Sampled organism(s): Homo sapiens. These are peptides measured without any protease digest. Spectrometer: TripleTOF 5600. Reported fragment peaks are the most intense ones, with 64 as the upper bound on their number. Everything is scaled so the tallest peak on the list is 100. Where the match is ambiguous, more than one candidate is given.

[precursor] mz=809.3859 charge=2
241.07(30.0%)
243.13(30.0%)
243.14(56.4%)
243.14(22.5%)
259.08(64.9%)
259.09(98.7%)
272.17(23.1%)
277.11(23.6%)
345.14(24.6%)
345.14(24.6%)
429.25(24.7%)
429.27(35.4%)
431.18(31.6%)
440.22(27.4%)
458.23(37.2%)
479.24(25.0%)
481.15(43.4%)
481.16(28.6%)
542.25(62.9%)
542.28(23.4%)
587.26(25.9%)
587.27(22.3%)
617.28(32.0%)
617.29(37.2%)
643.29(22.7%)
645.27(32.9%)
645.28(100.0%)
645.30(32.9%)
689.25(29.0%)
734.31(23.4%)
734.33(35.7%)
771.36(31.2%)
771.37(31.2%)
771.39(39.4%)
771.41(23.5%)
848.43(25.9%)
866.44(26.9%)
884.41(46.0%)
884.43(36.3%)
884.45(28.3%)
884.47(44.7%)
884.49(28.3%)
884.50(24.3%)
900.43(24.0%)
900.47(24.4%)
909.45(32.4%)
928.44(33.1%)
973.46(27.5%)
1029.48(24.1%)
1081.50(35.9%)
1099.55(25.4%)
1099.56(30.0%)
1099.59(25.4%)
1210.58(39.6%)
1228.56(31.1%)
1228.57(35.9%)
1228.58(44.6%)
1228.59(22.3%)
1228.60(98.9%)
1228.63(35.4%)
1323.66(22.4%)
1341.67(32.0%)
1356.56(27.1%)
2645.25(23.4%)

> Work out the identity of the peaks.
259.09 [y2-H2O], 277.11 [y2], 345.14 [internal SQE], 458.23 [internal ISQE], 542.25 [b5], 643.29 [b6], 734.33 [y6], 771.36 [b7], 866.44 [b8-H2O], 884.45 [b8], 1081.50 [b10-H2O], 1099.55 [b10], 1210.58 [b11-H2O], 1228.58 [b11], 1323.66 [b12-H2O], 1341.67 [b12]

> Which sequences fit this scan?
[-17.0265]-QKSQSTQISQELEE (0.99)

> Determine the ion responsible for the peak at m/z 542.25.
The signal at m/z 542.25 is annotated b5: the first 5 residues (QKSQS), charge 1+.